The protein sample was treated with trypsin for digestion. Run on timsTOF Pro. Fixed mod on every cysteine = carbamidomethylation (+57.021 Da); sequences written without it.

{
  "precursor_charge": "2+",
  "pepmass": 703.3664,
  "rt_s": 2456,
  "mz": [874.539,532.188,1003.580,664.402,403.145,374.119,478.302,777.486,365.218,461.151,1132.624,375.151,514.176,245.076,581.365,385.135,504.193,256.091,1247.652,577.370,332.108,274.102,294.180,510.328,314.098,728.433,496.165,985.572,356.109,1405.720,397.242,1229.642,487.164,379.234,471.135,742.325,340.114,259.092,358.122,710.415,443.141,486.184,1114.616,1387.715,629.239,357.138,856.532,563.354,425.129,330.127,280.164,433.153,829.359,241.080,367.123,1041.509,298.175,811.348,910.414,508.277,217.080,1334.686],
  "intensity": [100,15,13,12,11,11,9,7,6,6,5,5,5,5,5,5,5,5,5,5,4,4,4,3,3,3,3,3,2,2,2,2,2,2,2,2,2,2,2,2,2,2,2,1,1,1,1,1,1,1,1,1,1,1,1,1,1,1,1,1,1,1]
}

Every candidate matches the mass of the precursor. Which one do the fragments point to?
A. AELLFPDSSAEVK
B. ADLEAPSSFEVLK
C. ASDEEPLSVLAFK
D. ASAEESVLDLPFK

ASDEEPLSVLAFK (C). Matching b and y ions: 1 for A, 1 for B, 18 for C and 3 for D.

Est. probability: 0.99
Annotation: 217.080 is internal DE-CO | 241.080 is internal EE-H2O | 245.076 is internal DE | 256.091 is b3-H2O | 259.092 is internal EE | 274.102 is b3 | 280.164 is internal PLS-H2O | 294.180 is y2 | 298.175 is internal PLS | 314.098 is internal SDE-H2O | 332.108 is internal SDE | 356.109 is internal DEE-H2O | 365.218 is y3 | 374.119 is internal DEE | 375.151 is a4 | 385.135 is b4-H2O | 397.242 is internal PLSV | 403.145 is b4 | 461.151 is internal SDEE | 478.302 is y4 | 504.193 is a5 | 510.328 is internal PLSVL | 514.176 is b5-H2O | 532.188 is b5 | 577.370 is y5 | 581.365 is internal PLSVLA | 629.239 is b6 | 664.402 is y6 | 742.325 is b7 | 777.486 is y7 | 811.348 is b8-H2O | 829.359 is b8 | 856.532 is y8-H2O | 874.539 is y8 | 910.414 is b9-H2O | 985.572 is y9-H2O | 1003.580 is y9 | 1041.509 is b10 | 1114.616 is y10-H2O | 1132.624 is y10 | 1229.642 is y11-H2O | 1247.652 is y11 | 1334.686 is y12 | 1405.720 is prec